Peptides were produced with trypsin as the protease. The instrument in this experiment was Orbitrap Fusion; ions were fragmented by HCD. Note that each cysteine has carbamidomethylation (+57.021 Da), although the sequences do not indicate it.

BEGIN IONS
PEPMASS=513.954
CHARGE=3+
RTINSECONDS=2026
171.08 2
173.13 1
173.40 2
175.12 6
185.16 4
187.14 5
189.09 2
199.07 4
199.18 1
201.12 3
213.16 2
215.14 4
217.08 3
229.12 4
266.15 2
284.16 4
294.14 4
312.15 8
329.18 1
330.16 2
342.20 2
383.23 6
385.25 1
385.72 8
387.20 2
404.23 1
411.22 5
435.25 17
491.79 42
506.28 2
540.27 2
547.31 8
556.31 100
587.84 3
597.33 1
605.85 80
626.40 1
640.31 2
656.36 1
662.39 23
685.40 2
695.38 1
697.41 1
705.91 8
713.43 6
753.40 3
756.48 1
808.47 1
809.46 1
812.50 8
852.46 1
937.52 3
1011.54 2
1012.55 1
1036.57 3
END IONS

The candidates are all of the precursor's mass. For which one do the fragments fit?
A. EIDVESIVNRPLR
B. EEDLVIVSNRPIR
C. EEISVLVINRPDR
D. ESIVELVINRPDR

Pick D, ESIVELVINRPDR.

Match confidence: confident
Fragment annotation: 173.13 is internal SI-CO; 175.12 is y1; 185.16 is internal IV-CO; 189.09 is a2; 199.07 is b2-H2O; 201.12 is internal SI; 213.16 is internal IV; 217.08 is b2; 229.12 is internal VE; 312.15 is b3-H2O; 329.18 is y5^2; 330.16 is b3; 342.20 is internal IVE; 385.72 is y6^2; 387.20 is y3; 404.23 is y10^3; 411.22 is b4-H2O; 435.25 is y7^2; 491.79 is y8^2; 540.27 is b5-H2O; 547.31 is y9-H2O^2; 556.31 is y9^2; 597.33 is y10-NH3^2; 605.85 is y10^2; 640.31 is y5-NH3; 662.39 is y11^2; 705.91 is y12^2; 753.40 is y6-NH3; 852.46 is y7-NH3